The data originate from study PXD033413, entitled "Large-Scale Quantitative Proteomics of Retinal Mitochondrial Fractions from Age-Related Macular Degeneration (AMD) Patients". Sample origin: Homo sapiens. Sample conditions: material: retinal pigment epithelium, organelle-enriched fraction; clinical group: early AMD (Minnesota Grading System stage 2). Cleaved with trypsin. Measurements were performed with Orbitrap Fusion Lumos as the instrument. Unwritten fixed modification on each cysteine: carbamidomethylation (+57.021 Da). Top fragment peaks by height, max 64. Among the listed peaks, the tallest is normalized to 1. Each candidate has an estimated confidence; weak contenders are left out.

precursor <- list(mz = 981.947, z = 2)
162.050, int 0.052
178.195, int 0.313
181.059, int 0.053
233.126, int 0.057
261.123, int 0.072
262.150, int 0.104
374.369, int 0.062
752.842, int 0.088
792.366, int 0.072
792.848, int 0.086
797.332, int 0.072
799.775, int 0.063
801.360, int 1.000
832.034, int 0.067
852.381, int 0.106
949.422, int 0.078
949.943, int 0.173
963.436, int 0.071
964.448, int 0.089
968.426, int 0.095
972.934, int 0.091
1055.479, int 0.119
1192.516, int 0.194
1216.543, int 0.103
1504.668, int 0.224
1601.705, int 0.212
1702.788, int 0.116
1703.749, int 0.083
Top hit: YPTPPSQHSYASSNAAER, fairly high, 90%
Monoisotopic mass: 1961.8868 Da
Matched intensity: 62%
Cleavages seen: 6 of 17
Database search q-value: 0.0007
Source protein: Neurogenic locus notch homolog protein 2 (NOTCH2, Q04721)
Residues: 2383-2400
Peak assignments: 801.36 is y15(2+), 1504.67 is y14, 1601.71 is y15, 1192.52 is y11, 1055.48 is y10, 1702.79 is y16, 968.43 is y9, 972.93 is precursor-H2O(2+), 752.84 is y14(2+), 792.85 is y15-NH3(2+), 261.12 is b2, 792.37 is y15-H2O(2+), 233.13 is a2